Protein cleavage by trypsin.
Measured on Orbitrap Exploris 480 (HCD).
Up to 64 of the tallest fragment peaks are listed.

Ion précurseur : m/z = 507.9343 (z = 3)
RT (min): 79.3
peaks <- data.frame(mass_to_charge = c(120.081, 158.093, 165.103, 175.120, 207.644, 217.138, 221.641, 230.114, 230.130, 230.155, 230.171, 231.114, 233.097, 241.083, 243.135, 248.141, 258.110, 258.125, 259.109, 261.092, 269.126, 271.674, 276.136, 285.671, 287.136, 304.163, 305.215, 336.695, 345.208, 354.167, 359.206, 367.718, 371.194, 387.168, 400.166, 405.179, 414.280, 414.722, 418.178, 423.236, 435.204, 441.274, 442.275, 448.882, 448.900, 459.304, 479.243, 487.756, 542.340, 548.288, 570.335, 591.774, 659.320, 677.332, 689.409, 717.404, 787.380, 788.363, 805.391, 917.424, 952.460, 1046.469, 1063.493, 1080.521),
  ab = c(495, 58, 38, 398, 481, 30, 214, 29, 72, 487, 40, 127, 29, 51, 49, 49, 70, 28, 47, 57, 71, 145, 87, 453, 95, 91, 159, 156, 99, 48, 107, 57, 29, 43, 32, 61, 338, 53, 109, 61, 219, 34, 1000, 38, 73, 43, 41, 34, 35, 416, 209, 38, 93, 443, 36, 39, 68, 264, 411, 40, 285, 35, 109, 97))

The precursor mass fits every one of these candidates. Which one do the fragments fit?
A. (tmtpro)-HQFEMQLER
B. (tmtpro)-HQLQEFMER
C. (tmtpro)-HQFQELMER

Option: C; peptide: (tmtpro)-HQFQELMER. The b and y ion matches total 11 for A, 9 for B and 16 for C.

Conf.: firm
Peak identities: 120.081 imm F; 158.093 y1-NH3; 175.120 y1; 221.641 b1(2+); 230.114 int. QE-CO; 233.097 int. ME-CO; 243.135 int. EL; 248.141 int. QF-CO; 258.110 int. QE; 261.092 int. ME; 276.136 int. QF; 285.671 b2(2+); 287.136 y2-NH3; 304.163 y2; 305.215 cleaved tag; 359.206 b3(2+); 371.194 int. QEL; 387.168 int. FQE-H2O; 405.179 int. FQE; 414.280 a1; 414.722 b4-NH3(2+); 418.178 y3-NH3; 423.236 b4(2+); 435.204 y3; 442.275 b1; 479.243 b5-NH3(2+); 487.756 b5(2+); 542.340 a2; 548.288 y4; 570.335 b2; 659.320 y5-H2O; 677.332 y5; 689.409 a3; 717.404 b3; 787.380 y6-H2O; 788.363 y6-NH3; 805.391 y6; 952.460 y7; 1063.493 y8-NH3; 1080.521 y8